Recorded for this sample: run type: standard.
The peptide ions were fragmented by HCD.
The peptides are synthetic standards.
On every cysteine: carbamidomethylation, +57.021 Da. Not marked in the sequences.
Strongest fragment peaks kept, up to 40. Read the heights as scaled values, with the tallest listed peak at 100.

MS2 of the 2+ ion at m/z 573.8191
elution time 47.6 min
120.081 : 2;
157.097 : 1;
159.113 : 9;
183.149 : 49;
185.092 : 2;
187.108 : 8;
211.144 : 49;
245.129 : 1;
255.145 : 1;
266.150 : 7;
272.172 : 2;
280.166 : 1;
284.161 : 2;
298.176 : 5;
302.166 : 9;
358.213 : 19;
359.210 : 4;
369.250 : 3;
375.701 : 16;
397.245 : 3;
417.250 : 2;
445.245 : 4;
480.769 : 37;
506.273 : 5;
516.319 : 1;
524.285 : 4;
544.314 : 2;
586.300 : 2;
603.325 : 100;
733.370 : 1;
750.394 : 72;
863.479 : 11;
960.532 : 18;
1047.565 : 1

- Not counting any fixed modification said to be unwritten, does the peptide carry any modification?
  None.

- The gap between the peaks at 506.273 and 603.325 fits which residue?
  The gap equals 97.052 and corresponds to proline (P), which has a residue mass of 97.053.

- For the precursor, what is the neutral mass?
  Computed: 1145.624 Da. Method: (m/z − 1.00728) × 2.

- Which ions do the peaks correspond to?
  603.325 y_5
750.394 y_6
211.144 internal-PI
183.149 internal-PI-CO
480.769 y_8²⁺
358.213 internal-PIF
960.532 y_8
375.701 y_6²⁺
863.479 y_7
302.166 y_5²⁺
159.113 a_2
187.108 b_2
266.150 b_3-H2O
298.176 internal-SPI
506.273 y_4
445.245 internal-SPIF
524.285 y_9²⁺
369.250 a_4
397.245 b_4
284.161 b_3
272.172 y_2
120.081 F immonium
185.092 internal-SP
544.314 b_5
586.300 y_5-NH3
255.145 y_2-NH3
1047.565 y_9
280.166 internal-SPI-H2O
733.370 y_6-NH3
157.097 internal-SP-CO
516.319 a_5
245.129 internal-FP

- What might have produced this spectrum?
  VSPIFPFSPR
Certainty: 0.99

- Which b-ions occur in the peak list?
  b2, b3, b4 and b5.

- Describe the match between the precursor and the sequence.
  Using the theoretical m/z of 573.8189, one obtains an error of +0.3 ppm.

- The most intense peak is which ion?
  m/z 603.325 is y_5: the last 5 residues (PFSPR), charge 1+.

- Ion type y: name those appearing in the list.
  y2, y4, y5, y6, y7, y8 and y9.